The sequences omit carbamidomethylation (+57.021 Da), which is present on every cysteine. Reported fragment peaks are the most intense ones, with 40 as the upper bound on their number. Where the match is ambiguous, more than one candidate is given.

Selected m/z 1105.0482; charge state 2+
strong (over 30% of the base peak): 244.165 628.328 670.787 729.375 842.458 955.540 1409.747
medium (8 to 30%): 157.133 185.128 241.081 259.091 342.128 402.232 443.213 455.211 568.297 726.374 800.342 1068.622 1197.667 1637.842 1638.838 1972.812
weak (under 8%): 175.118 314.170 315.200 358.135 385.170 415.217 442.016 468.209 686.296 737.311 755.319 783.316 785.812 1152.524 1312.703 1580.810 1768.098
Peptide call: AIEEEGGNPDEIILTPESAPK (prob. 99%)
Chemical formula: C95H153N23O37
Theoretical neutral mass: 2208.0798 Da
Bonds covered: 17 of 20
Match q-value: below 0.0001
Source protein: Scaffold attachment factor B (safb, A0A671VNI5)
Protein positions: 52-72
Precursor neutral mass: 2208.082 Da
Ions assigned: 244.17 (y2), 315.20 (y3), 402.23 (y4), 628.33 (y6), 729.38 (y7), 842.46 (y8), 955.54 (y9), 1068.62 (y10), 1197.67 (y11), 1312.70 (y12), 1409.75 (y13), 1580.81 (y15), 1637.84 (y16), 185.13 (b2), 314.17 (b3), 443.21 (b4), 686.30 (b7), 800.34 (b8), 783.32 (b8-NH3), 157.13 (a2), 415.22 (a4), 241.08 (int EE-H2O), 259.09 (int EE), 342.13 (int PDE), 358.14 (int EGGN), 385.17 (int PESA), 455.21 (int PDEI), 568.30 (int PDEII), 1638.84 (y16 isotope)

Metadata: The sample under study is from Sparus aurata. Enzymatic digestion was performed using trypsin. MS/MS acquired on Q Exactive.